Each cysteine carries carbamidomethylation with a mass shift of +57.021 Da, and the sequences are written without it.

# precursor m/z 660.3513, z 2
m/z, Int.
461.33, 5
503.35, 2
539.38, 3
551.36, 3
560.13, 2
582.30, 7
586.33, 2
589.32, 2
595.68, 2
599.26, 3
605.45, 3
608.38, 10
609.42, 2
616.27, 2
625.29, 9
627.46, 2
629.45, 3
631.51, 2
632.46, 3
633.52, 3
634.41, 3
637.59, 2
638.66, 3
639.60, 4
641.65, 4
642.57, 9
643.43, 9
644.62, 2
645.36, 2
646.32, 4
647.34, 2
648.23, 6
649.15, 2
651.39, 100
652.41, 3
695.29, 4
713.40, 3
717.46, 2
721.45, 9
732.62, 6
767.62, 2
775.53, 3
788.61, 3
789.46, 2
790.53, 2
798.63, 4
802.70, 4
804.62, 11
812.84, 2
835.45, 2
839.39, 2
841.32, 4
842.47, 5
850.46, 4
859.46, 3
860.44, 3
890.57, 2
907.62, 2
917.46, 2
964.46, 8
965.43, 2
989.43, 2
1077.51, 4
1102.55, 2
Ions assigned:
- precursor-H2O 2+, 651.39
- y5, 608.38
- y6, 721.45
- y8, 964.46
- b5-NH3, 582.30
- y4, 461.33
- b7-NH3, 842.47
- b6-NH3, 695.29
- y7, 850.46
- y9, 1077.51
- b7-H2O, 841.32
- b5, 599.26
- b7, 859.46
- y8 13C, 965.43
- y5 13C, 609.42
Putative IDs:
#1 QNINELFNTVK	99%
Elemental formula: C58H94N16O19; Theoretical neutral mass: 1318.6881 Da; Explained intensity: 51%; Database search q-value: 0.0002

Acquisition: The sample was sourced from Magallana gigas. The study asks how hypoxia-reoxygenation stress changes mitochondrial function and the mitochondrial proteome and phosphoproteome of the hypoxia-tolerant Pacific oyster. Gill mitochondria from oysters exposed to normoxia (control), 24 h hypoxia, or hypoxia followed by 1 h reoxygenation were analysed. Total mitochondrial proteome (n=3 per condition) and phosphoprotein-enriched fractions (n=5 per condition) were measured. Conditions of this sample: material: gill mitochondria; extract: phosphoprotein-enriched mitochondrial proteins. For digestion, trypsin was used. MS2 resolution: low (0.5 m/z tolerance).